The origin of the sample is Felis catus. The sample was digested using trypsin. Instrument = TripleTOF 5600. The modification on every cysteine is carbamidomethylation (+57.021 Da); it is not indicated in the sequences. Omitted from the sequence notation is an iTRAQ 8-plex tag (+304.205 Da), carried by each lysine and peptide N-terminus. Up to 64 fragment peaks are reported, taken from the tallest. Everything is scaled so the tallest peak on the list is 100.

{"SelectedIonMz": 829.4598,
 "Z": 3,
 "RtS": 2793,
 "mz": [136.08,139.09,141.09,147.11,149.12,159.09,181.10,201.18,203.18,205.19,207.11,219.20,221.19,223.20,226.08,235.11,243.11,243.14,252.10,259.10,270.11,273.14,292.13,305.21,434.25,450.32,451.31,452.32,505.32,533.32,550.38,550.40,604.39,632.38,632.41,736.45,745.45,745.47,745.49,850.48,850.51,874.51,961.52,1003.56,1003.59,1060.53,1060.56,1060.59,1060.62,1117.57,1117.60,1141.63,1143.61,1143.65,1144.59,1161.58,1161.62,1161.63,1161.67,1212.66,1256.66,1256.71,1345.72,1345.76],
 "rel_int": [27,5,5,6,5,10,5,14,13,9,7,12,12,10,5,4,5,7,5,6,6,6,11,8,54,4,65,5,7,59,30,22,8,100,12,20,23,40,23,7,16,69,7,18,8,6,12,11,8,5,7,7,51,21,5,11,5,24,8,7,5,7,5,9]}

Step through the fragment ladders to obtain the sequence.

Precursor m/z = 829.4598, charge = 3+, neutral mass = 2485.358 Da.

The y-ion series, read from the C-terminus, with a start of 19.018 (water plus a proton):
y1 451.31: +432.29 = K(+304.21)
y2 550.38: +99.07 = V
y3 736.45: +186.07 = W
y4 850.51: +114.06 = N
y6 1141.63: +291.12 = possibly Q + Y
y7 1212.66: +71.03 = A
Gap between the last y ion and the whole peptide (MH+): 1273.70 = unidentified residues

Here is the b series, read from the N-terminus and starting from a proton (1.007):
b1 434.25: +433.24 = E with the terminal +304.21
b2 533.32: +99.07 = V
b3 632.38: +99.06 = V
b4 745.47: +113.09 = L/I
b5 874.51: +129.04 = E
b6 1003.56: +129.05 = E
b7 1060.59: +57.03 = G
b8 1161.63: +101.04 = T
b10 1345.76: +184.13 = possibly A + L/I

Given the precursor mass, the b ion at 1161.63 and the y ion at 1212.66 break bonds that are 113.08 apart: L/I

Combined: EVVLEEGTLA(291.12 Da)NWVK. These steps give only the mass of each gap. Read L as L or I.

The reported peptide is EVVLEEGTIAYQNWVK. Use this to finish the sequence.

The gap of 291.12 is YQ, calculated 291.122.
Calculated mass 2485.368 Da; observed 2485.358 Da.

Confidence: 0.99
Identified fragments: {"136.08": "immonium Y", "159.09": "immonium W", "207.11": "internal-AY-CO", "235.11": "internal-AY", "243.11": "internal-QN", "292.13": "internal-YQ", "305.21": "tag ion", "434.25": "b1", "451.31": "y1", "505.32": "a2", "533.32": "b2", "550.38": "y2", "604.39": "a3", "632.38": "b3", "736.45": "y3", "745.47": "b4", "850.51": "y4", "874.51": "b5", "961.52": "y5-NH3", "1003.56": "b6", "1060.59": "b7", "1141.63": "y6", "1143.61": "b8-H2O", "1161.63": "b8", "1212.66": "y7", "1256.71": "b9-H2O", "1345.76": "b10"}